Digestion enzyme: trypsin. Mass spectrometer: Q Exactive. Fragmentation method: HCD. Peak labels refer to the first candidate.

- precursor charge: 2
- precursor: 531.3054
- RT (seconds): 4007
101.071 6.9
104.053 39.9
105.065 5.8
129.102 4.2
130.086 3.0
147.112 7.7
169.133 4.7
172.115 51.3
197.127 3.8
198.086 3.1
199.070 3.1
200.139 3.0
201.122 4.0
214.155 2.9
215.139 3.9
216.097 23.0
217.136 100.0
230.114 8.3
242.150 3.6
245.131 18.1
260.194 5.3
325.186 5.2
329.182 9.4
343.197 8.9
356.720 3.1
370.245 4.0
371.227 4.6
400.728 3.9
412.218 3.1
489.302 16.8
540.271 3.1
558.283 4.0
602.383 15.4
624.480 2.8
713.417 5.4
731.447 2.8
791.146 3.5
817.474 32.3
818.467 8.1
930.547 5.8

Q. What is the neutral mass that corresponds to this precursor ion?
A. Result 1060.596 Da; calc: (m/z − 1.00728) × 2.

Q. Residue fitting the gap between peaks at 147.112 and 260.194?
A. With a residue mass of 113.084, leucine or isoleucine (L/I) matches the gap of 113.082.

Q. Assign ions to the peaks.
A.
147.11 → y(1) +K
260.19 → y(2) +I
489.30 → y(4) +TQ
602.38 → y(5) +L
817.47 → y(7) +SQ
930.55 → y(8) +L
245.13 → b(2) +ML
129.10 → y(1)-H2O
130.09 → y(1)-NH3
370.25 → y(3)-H2O
371.23 → y(3)-NH3
713.42 → y(6)-NH3
356.72 → y(6)-H2O++
400.73 → y(7)-NH3++
217.14 → a(2)
197.13 → internal LT-H2O
198.09 → internal SQ-H2O
201.12 → internal LS
214.16 → internal QL-CO
215.14 → internal LT
216.10 → internal SQ
230.11 → internal TQ
242.15 → internal QL
325.19 → internal QLT-H2O
329.18 → internal LSQ
343.20 → internal QLT
101.07 → imm(Q)
104.05 → imm(M)

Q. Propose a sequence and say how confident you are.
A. MLSQLTQIK
Conf.: very high

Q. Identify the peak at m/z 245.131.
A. The ion b(2) accounts for m/z 245.131: the first 2 residues (ML), charge 1+.

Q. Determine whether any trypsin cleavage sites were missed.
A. It has none.

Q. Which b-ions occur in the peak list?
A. b2.

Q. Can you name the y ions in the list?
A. y1, y2, y4, y5, y7 and y8.